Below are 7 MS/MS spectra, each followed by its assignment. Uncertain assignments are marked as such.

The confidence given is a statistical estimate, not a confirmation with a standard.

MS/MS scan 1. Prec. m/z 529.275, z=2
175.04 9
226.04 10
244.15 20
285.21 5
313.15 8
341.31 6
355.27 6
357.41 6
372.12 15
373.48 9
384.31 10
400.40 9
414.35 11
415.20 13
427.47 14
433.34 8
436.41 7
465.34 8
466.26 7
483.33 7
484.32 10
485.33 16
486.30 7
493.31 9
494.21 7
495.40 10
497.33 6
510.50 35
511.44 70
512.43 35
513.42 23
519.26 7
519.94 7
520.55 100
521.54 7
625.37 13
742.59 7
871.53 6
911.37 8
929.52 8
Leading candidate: SVEH(cam)DKASK
Certainty: 60%
Not ruled out: anything else (40%)
Marked peaks: y4+ (433.34), y6+ (742.59), y6++ (372.12), y7+ (871.53), y7++ (436.41), b4+ (510.50), b5+ (625.37), b8+ (911.37), y7-H2O++ (427.47), prec-H2O++ (520.55)

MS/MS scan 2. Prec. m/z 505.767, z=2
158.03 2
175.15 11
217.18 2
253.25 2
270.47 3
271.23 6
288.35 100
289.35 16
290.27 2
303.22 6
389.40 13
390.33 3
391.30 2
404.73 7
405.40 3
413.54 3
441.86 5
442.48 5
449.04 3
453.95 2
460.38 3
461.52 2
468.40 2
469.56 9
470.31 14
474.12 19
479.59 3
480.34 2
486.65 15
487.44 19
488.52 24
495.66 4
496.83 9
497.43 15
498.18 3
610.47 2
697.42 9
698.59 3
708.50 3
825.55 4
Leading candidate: NAQSIH(cam)QR
Certainty: 75%
Not ruled out: anything else (25%)
Marked peaks: y1+ (175.15), y2+ (303.22), y4+ (610.47), y5+ (697.42), y6+ (825.55), b6+ (708.50), y3-NH3+ (480.34), prec-H2O++ (496.83), y5+ M+1 (698.59)

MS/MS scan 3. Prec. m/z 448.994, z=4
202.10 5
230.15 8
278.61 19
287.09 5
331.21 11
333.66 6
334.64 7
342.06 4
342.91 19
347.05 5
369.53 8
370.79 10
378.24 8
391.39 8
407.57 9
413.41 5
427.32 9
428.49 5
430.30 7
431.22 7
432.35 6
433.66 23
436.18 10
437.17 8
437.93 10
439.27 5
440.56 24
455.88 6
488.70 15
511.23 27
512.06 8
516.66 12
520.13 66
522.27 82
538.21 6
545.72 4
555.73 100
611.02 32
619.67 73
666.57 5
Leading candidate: (cam)-TATPQQAQEVHEKLR
Certainty: 65%
Not ruled out: anything else (35%)
Marked peaks: y6++ (391.39), y8++ (520.13), y9++ (555.73), y9+++ (370.79), y10++ (619.67), y13+++ (522.27), b2+ (230.15), b3+ (331.21), b6++ (342.91), b7++ (378.24), b5-H2O+ (538.21), a2+ (202.10)

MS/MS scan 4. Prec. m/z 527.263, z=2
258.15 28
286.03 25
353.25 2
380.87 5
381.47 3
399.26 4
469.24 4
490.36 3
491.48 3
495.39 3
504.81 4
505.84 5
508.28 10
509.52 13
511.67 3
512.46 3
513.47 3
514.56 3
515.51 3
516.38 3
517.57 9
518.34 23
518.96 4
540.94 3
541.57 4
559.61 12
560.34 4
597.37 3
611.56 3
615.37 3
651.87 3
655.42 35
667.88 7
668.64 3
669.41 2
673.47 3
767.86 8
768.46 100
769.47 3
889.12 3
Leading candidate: (cam)-DLLNC(cam)SFK
Certainty: 45%
Not ruled out: D(cam)LLNC(cam)SFK (5%); anything else (50%)
The doubt is over which residue is modified.
Marked peaks, taking the likeliest candidate: y5+ (655.42), y6+ (768.46), b2+ (286.03), b3+ (399.26), b4+ (513.47), b5+ (673.47), b4-H2O+ (495.39), a2+ (258.15), prec-H2O++ (518.34), y6+ M+1 (769.47)

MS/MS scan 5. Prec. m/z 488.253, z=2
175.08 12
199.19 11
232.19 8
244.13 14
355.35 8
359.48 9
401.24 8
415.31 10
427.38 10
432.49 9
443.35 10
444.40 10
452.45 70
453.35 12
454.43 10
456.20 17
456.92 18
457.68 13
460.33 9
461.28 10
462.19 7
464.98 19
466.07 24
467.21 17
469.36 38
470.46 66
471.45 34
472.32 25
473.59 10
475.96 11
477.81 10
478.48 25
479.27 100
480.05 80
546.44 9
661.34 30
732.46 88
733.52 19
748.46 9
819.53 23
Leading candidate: (cam)-VSADNTVGR
Certainty: 75%
Not ruled out: anything else (25%)
Marked peaks: y1+ (175.08), y2+ (232.19), y5+ (546.44), y6+ (661.34), y7+ (732.46), y8+ (819.53), b2+ (244.13), y8-H2O++ (401.24), prec-H2O++ (479.27), y7+ M+1 (733.52)

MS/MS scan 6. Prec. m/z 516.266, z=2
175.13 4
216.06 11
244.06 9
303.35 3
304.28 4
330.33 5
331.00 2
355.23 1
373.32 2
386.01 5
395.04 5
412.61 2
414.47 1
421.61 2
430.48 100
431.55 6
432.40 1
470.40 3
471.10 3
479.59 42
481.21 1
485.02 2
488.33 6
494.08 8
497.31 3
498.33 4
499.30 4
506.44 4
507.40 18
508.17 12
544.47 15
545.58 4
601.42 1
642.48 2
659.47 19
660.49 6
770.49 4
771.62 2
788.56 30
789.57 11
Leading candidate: (cam)-DAEDLQKR
Certainty: 75%
Not ruled out: D(cam)AEDLQKR (15%)
The doubt is over which residue is modified.
Marked peaks, taking the likeliest candidate: y1+ (175.13), y2+ (303.35), y4+ (544.47), y5+ (659.47), y5++ (330.33), y6+ (788.56), y6++ (395.04), y7++ (430.48), b2+ (244.06), b3+ (373.32), b4+ (488.33), b5+ (601.42), y6-H2O+ (770.49), b3-H2O+ (355.23), b4-H2O+ (470.40), a2+ (216.06), prec-H2O++ (507.40), y4+ M+1 (545.58), y5+ M+1 (660.49), y6+ M+1 (789.57)

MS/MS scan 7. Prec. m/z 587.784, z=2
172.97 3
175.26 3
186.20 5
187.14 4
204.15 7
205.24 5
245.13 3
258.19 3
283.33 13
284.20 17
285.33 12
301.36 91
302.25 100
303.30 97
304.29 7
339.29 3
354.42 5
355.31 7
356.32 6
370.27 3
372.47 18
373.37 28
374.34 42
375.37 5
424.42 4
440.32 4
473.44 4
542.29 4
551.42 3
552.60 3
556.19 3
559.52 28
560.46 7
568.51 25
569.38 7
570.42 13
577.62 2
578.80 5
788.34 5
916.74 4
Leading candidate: (cam)-NSQGEEVAQR
Certainty: 50%
Not ruled out: NSQGE(cam)EVAQR (5%); anything else (45%)
The doubt is over which residue is modified.
Marked peaks, taking the likeliest candidate: y1+ (175.26), y3+ (374.34), y4+ (473.44), y7+ (788.34), b3-NH3+ (370.27), b5-NH3+ (556.19), y3+ M+1 (375.37)

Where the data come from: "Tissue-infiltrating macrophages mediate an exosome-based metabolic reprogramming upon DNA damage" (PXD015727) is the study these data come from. The material is from Mus musculus. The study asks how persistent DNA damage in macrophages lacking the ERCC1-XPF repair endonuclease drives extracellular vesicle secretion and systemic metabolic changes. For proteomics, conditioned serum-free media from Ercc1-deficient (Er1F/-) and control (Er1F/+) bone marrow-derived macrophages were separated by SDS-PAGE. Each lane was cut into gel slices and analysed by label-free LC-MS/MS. The protease here was trypsin. Spectra from LTQ Orbitrap. The fragment scans are low resolution (about ±0.5 m/z).